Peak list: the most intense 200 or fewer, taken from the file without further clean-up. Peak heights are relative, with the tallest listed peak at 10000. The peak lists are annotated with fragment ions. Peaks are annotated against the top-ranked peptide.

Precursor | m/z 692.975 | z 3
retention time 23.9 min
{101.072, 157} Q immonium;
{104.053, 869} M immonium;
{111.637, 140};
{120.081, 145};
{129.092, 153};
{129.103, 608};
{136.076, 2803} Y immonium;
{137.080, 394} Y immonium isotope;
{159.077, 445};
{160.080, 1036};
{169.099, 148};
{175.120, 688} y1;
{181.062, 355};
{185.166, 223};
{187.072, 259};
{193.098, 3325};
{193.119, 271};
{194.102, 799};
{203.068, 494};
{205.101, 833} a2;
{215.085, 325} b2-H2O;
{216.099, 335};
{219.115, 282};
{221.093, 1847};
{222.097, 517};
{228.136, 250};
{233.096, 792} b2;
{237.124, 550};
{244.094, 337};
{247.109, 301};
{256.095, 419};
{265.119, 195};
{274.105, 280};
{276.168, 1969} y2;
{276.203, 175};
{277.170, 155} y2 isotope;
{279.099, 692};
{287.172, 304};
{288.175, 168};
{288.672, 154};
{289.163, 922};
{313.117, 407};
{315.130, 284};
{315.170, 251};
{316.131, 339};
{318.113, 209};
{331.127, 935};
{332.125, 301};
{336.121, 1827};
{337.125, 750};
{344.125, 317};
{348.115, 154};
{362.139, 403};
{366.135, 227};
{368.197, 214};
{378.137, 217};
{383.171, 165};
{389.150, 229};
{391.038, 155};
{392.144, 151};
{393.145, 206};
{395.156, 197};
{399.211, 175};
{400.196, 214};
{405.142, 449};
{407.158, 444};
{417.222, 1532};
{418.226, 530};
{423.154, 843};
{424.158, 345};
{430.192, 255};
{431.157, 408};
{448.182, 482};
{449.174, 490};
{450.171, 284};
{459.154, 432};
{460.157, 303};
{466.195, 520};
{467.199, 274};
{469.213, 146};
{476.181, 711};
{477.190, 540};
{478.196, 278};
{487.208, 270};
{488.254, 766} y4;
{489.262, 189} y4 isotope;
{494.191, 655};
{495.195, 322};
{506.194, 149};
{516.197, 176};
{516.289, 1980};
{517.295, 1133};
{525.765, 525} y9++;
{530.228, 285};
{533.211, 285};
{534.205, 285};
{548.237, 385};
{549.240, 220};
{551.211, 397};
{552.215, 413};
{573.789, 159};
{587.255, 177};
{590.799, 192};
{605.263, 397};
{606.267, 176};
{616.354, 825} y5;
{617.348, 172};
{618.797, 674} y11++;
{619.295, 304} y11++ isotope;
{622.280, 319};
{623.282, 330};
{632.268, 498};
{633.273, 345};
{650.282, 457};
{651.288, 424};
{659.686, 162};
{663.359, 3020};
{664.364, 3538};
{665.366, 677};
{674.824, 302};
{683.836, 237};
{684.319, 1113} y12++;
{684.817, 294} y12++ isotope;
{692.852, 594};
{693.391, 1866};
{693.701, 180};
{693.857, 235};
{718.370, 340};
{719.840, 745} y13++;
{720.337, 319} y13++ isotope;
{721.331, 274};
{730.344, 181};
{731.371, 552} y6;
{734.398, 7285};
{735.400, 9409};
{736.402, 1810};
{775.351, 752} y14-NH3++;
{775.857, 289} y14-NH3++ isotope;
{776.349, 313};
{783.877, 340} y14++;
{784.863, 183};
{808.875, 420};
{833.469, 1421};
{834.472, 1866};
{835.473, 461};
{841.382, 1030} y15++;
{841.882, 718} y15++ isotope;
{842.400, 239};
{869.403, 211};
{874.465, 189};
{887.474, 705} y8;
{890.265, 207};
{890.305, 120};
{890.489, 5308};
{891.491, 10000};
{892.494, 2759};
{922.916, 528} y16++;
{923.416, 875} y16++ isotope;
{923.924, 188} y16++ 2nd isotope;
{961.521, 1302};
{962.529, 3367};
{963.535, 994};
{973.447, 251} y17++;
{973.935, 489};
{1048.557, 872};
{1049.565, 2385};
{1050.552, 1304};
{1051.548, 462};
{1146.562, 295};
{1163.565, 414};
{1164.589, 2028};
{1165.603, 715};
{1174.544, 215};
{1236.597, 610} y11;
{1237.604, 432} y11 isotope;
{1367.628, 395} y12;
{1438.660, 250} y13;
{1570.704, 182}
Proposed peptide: MTYDQAMGEYGVDKPDTR [99%]
PTMs: none | Formula: C87H133N23O32S2 | Theoretical neutral mass: 2075.8928 Da | Explained intensity: 17% | Bond coverage: 14 of 17 | Protein: Aspartate--tRNA(Asp/Asn) ligase (aspS, Q725Q7) | Precursor neutral mass: 2075.903 Da | Residues the ladder does not order: G8-E9, G11-V12, P15-D16
Apparently also in the isolation window: GYDSAGVAFVQNR [z=2] - b2 221.093, y2 289.163, b3 336.121, y3 417.222, b4 423.154, b5 494.191, y4 516.289, b6 551.211, b7 650.282, y5 663.359, y6 734.398, y7 833.469, y8 890.489, y9 961.521, y10 1048.557

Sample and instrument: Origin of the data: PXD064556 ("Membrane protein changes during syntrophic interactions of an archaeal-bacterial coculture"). The study's record names Nitratidesulfovibrio vulgaris str. Hildenborough and Methanococcus maripaludis S2. The sample: material: whole cells; medium: CCMA medium, anaerobic, 37 °C; time: stationary phase. Proteins were cut into peptides with trypsin. These are HCD spectra acquired on Orbitrap Exploris 480.